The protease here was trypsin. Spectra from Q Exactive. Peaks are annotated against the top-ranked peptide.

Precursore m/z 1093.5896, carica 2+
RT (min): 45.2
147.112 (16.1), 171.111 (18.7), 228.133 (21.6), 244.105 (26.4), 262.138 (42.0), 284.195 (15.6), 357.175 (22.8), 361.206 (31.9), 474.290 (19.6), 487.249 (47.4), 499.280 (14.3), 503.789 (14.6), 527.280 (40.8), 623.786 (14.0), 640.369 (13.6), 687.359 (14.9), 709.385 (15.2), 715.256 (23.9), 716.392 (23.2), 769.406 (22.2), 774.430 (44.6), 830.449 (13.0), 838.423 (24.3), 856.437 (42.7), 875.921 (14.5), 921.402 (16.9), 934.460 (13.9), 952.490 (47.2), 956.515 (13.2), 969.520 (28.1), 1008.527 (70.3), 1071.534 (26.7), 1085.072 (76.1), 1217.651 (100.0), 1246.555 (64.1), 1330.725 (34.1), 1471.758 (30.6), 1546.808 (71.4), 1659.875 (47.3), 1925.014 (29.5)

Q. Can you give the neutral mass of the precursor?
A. 2185.165 Da = 2 × (m/z − 1.00728).

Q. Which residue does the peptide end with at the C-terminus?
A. The residue is lysine (K).

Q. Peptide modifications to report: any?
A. Negative.

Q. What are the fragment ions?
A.
- 147.112: y(1)
- 262.138: y(2)
- 361.206: y(3)
- 474.290: y(4)
- 716.392: y(6)
- 1217.651: y(10)
- 1330.725: y(11)
- 709.385: y(12)²⁺
- 1546.808: y(13)
- 1659.875: y(14)
- 830.449: y(14)²⁺
- 1008.527: y(17)²⁺
- 171.111: b(2)
- 284.195: b(3)
- 527.280: b(5)
- 640.369: b(6)
- 769.406: b(7)
- 856.437: b(8)
- 969.520: b(9)
- 1925.014: b(17)
- 1071.534: y(9)-H2O
- 838.423: b(8)-H2O
- 952.490: b(9)-NH3
- 1085.072: prec-NH3²⁺
- 228.133: int(IN)
- 357.175: int(INE)

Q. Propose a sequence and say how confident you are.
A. AVINELESLKPEFNQLVDK 0.99